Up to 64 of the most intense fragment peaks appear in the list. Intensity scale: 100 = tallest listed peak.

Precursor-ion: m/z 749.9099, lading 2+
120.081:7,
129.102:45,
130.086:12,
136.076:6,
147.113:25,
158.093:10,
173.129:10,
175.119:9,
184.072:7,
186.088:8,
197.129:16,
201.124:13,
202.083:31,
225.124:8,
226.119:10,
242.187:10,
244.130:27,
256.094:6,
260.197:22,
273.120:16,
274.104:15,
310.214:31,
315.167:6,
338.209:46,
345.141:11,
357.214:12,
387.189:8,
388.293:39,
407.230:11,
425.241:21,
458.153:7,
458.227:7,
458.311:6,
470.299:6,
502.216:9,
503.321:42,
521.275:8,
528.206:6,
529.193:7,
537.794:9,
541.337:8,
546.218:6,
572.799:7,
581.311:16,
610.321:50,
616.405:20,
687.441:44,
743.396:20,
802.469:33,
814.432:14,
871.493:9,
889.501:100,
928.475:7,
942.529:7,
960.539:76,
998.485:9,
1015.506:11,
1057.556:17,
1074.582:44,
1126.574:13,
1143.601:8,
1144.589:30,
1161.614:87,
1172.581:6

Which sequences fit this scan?
(pyro)-ELISNASDAIDKLK
Estimated confidence: confident, 99%
Other candidates: none in contention

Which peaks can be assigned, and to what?
129.102  y1-H2O
130.086  y1-NH3
147.113  y1
158.093  int NA-CO
173.129  int IS-CO
184.072  int SN-H2O
186.088  int NA
197.129  a2
201.124  int IS
202.083  int SN
225.124  b2
242.187  y2-H2O
244.130  int DK
256.094  int ASD-H2O
260.197  y2
273.120  int SNA
274.104  int ASD
310.214  a3
315.167  int ISN
338.209  b3
345.141  int ASDA
357.214  int IDK
387.189  int SDAI
388.293  y3
407.230  b4-H2O
425.241  b4
470.299  int IDKL
503.321  y4
521.275  b5-H2O
537.794  y10(2+)
572.799  y11-NH3(2+)
581.311  y11(2+)
610.321  b6
616.405  y5
687.441  y6
802.469  y7
871.493  y8-H2O
889.501  y8
942.529  y9-H2O
960.539  y9
1057.556  y10-NH3
1074.582  y10
1143.601  y11-H2O
1144.589  y11-NH3
1161.614  y11

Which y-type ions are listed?
y1, y2, y3, y4, y5, y6, y7, y8, y9, y10 and y11.